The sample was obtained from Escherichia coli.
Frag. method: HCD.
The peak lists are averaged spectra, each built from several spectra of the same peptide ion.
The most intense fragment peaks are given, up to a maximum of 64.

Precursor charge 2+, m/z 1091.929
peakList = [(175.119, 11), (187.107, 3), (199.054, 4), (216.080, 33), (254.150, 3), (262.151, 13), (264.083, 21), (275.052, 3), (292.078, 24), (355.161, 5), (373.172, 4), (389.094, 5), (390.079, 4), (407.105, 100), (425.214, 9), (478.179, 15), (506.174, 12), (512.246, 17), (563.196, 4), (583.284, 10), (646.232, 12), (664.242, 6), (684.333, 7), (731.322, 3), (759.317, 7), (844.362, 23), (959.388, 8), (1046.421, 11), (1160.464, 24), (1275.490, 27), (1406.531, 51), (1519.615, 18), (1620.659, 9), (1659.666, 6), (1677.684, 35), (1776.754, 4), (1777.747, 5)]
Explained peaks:
175.119,y1
262.151,y2
264.083,a2
292.078,b2
373.172,DVGT internal
389.094,b3-H2O
407.105,b3
425.214,y3
478.179,a4
506.174,b4
512.246,y4
563.196,b5
583.284,y5
646.232,b6-H2O
664.242,b6
684.333,y6
759.317,b7-H2O
844.362,y7
959.388,y8
1046.421,y9
1160.464,y10
1275.490,y11
1406.531,y12
1519.615,y13
1620.659,y14
1659.666,y15-H2O
1677.684,y15
1776.754,y16
1777.747,y16 13C
Proposed sequence: C[+57.0215]MDVGTIMDNSDC[+57.0215]TASYSR
How sure: secure
Modifications: carbamidomethylation on C1 and carbamidomethylation on C13; Bonds covered: 17 of 18; Source protein: UPF0381 protein YfcZ (yfcZ, P0AD33); Location: 14-32